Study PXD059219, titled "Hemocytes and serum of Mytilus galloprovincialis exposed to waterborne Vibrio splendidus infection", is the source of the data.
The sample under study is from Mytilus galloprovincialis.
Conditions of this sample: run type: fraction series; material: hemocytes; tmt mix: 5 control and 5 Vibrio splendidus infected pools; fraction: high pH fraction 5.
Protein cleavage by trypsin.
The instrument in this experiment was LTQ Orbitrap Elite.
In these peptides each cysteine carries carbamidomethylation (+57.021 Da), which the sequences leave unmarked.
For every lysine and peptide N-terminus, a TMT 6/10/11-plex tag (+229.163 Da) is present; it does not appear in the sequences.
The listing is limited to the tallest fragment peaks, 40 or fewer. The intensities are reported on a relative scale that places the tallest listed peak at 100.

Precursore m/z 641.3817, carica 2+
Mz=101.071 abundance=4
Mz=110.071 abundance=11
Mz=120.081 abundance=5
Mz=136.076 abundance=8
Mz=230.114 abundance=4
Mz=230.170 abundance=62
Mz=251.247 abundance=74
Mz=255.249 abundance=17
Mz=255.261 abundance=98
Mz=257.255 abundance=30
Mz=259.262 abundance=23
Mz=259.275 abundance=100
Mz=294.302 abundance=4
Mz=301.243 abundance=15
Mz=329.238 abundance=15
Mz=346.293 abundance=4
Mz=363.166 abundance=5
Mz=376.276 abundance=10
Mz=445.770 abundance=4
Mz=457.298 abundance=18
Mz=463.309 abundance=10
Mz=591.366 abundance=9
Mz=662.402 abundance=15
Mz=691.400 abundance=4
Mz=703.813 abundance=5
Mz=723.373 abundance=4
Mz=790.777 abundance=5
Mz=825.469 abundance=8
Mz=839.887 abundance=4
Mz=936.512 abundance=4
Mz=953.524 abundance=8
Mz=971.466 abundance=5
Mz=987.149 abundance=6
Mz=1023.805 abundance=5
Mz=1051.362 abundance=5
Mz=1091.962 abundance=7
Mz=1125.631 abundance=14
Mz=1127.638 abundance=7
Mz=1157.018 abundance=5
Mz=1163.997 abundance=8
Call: VQYAQSK
Posterior probability: 99%
Modifications: only the fixed ones; Mass error: -0.5 ppm; Share of listed intensity explained: 29%; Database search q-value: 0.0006; Source protein: Dynein heavy chain 1, cytosolic (MGAL_10B092103, A0A8B6BSM2); Organism: Mytilus galloprovincialis; Measured neutral mass: 1280.749 Da; Residues whose order the peaks leave open: none
Ions assigned: 230.170 intact tag; 457.298 b2; 301.243 a1; 329.238 b1; 662.402 y4; 463.309 y2; 376.276 y1; 591.366 y3; 953.524 y6; 136.076 imm(Y); 825.469 y5; 101.071 imm(Q); 936.512 y6-NH3; 691.400 b4